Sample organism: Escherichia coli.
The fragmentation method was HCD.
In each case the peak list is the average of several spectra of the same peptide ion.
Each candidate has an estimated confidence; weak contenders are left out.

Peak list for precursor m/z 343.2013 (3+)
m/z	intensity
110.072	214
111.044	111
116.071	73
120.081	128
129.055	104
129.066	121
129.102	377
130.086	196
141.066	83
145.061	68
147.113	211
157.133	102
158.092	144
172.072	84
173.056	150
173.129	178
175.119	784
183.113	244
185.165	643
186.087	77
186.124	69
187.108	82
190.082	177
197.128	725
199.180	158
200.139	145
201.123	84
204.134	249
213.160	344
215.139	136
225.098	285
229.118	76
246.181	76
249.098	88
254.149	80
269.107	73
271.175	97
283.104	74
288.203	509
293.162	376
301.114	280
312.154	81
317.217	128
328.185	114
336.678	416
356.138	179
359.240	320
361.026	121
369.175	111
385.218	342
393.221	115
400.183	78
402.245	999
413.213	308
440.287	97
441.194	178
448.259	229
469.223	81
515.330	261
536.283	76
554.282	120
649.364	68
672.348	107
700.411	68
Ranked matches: {"VIDGQINLR": 0.99}
PTMs: none | Formula: C44H78N14O14 | Share of listed intensity explained: 35% | Cleavages seen: 6 of 8
What each peak is:
158.092  y1-NH3
175.119  y1
185.165  a2
213.160  b2
271.175  y2-NH3
288.203  y2
301.114  int. DGQ
328.185  b3
402.245  y3
413.213  int. GQIN
515.330  y4
700.411  y6